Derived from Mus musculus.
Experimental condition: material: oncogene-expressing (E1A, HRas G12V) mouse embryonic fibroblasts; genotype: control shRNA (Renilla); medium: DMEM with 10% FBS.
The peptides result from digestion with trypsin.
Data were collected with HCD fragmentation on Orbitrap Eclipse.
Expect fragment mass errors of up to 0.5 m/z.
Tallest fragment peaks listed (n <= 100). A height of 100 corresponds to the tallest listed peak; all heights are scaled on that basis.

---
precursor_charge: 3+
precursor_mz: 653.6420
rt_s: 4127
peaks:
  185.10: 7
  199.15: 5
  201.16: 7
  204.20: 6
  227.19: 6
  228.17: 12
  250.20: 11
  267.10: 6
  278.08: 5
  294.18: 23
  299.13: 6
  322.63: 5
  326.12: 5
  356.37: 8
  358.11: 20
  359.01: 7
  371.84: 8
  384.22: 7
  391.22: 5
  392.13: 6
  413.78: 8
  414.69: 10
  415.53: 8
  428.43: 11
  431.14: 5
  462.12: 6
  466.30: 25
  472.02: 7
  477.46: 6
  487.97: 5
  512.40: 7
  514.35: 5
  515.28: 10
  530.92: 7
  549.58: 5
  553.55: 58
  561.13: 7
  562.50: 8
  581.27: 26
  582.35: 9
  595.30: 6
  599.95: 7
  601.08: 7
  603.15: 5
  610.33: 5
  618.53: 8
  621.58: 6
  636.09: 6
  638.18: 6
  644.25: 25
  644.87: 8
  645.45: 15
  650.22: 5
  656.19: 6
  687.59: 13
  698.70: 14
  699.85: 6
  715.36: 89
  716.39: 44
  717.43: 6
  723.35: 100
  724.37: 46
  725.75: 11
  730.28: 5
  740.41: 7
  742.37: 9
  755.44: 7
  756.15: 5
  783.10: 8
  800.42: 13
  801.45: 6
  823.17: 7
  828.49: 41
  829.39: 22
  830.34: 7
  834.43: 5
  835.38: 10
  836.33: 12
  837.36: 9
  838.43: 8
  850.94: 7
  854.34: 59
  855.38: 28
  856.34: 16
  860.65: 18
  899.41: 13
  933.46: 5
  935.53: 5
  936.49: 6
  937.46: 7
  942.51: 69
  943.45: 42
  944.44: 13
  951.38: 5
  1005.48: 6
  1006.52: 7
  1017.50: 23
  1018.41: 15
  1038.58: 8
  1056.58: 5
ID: RLNMEAINYMAADGDFK, near certain, 99%
PTMs: none | Molecular formula: C84H131N23O27S2 | Calculated mass: 1957.9026 Da | Share of listed intensity explained: 59% | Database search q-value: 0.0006 | Species: Mus musculus | Measured neutral mass: 1957.904 Da | Order not shown by the fragments: R1-N3, G14-D15, F16-K17
Fragment assignments:
mz,ion
294.18,y2
466.30,y4
581.27,y5
723.35,y7
854.34,y8
1017.50,y9
384.22,b3
515.28,b4
644.25,b5
715.36,b6
358.11,b6^2
828.49,b7
414.69,b7^2
942.51,b8
553.55,b9^2
391.22,y3-H2O
800.42,a7
582.35,y5 isotope
716.39,b6 isotope
724.37,y7 isotope
829.39,b7 isotope
855.38,y8 isotope
943.45,b8 isotope
1018.41,y9 isotope